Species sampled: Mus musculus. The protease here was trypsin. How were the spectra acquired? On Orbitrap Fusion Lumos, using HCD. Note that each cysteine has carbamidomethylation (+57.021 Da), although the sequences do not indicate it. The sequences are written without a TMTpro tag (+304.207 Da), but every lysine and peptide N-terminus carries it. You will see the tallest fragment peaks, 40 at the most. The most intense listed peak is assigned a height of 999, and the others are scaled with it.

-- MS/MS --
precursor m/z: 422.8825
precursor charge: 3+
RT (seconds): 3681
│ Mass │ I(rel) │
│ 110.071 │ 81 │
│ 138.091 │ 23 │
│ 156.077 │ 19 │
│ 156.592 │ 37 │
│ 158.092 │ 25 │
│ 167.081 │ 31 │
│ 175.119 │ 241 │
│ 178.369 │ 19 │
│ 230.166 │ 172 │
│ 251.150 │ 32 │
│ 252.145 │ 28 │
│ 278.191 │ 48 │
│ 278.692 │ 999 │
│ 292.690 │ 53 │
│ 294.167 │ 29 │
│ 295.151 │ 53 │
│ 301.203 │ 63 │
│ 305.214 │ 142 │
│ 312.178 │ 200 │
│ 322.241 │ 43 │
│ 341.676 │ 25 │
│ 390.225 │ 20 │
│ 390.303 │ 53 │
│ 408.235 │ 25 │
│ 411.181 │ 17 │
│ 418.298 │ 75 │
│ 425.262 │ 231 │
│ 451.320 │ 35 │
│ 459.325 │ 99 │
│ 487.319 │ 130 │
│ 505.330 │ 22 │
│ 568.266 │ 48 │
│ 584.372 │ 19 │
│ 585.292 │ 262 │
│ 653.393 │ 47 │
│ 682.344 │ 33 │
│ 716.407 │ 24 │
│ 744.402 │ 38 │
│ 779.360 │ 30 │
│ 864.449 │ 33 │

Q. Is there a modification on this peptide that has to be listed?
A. Yes, it is modified: phosphorylation on S2.

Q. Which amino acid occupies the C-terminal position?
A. R, that is, arginine.

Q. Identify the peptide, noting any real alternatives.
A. LS[Phospho]PCLHR, probability 99%

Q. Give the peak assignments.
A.
* 110.071 = imm(H)
* 156.592 = y2^2
* 158.092 = y1-NH3
* 175.119 = y1
* 251.150 = internal LH
* 294.167 = y2-H2O
* 295.151 = y2-NH3
* 305.214 = intact tag
* 312.178 = y2
* 341.676 = y5^2
* 390.225 = precursor-H3PO4^3
* 390.303 = a1
* 408.235 = y3-NH3
* 411.181 = internal CLH
* 418.298 = b1
* 425.262 = y3
* 487.319 = b2-H3PO4
* 568.266 = y4-NH3
* 584.372 = b3-H3PO4
* 585.292 = b2
* 682.344 = b3
* 744.402 = b4-H3PO4

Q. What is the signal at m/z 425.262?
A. The ion y3 gives the peak at m/z 425.262; it corresponds to the last 3 residues (LHR), charge 1+.

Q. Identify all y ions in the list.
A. y1, y2, y3 and y5.

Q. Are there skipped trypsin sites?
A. None present.

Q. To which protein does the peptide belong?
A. Protein FAM117A (Fam117a, Q7TNF9), residues 206 to 212.